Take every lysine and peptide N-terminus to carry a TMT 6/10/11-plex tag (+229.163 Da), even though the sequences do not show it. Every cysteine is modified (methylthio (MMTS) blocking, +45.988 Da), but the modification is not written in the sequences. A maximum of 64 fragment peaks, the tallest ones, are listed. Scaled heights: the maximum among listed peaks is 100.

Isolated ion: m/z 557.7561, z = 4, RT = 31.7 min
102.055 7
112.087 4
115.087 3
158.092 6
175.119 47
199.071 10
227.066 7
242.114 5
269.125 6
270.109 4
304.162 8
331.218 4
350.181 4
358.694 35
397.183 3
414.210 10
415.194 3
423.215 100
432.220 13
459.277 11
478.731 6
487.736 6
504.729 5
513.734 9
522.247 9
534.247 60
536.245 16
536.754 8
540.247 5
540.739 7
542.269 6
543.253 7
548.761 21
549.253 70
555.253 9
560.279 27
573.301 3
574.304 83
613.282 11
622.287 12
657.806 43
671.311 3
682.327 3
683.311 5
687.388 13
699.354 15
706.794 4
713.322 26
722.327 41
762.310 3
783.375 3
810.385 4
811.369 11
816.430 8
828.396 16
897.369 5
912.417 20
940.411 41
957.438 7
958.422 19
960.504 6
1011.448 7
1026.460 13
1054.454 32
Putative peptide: TQDIEAEAS(ph)EERQQER
How sure: 0.99
Mods: phosphorylation on S9 | Molecular formula: C83[13C]4H144N26[15N]O39P | Monoisotopic mass: 2226.9957 Da | Mass error: -0.2 ppm | Intensity explained: 55% | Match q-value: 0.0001 | Protein match: Isoform 2 of Sarcalumenin (Srl, Q7TQ48-1) | Protein positions: 434-449 | Organism: Mus musculus | Residues whose order the peaks leave open: A6-S9
Peak assignments:
mz,ion
175.12,y1
304.16,y2
432.22,y3
560.28,y4
358.69,y5^2+
423.22,y6^2+
487.74,y7^2+
706.79,y11^2+
331.22,b1
459.28,b2
574.30,b3
687.39,b4
816.43,b5
158.09,y1-NH3
414.21,y3-H2O
415.19,y3-NH3
542.27,y4-H2O
543.25,y4-NH3
699.35,y5-NH3
350.18,y5-NH3^2+
828.40,y6-NH3
957.44,y7-NH3
478.73,y7-H2O^2+
522.25,y8-H3PO4^2+
622.29,y10-H3PO4^2+
657.81,y11-H3PO4^2+
722.33,y12-H3PO4^2+
762.31,y12-H2O^2+
102.06,imm. E
112.09,imm. R-NH3

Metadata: Species sampled: Mus musculus. Conditions of this sample: strain: C57BL/6J; material: quadriceps muscle; extract: TiO2 phosphopeptide enrichment (acetyl-lysine flow-through); sex: male; mixed groups: young, aged, aged + Corylin, pooled reference. Enzyme used for proteolysis: trypsin. Note that the instrument was Orbitrap Fusion Lumos.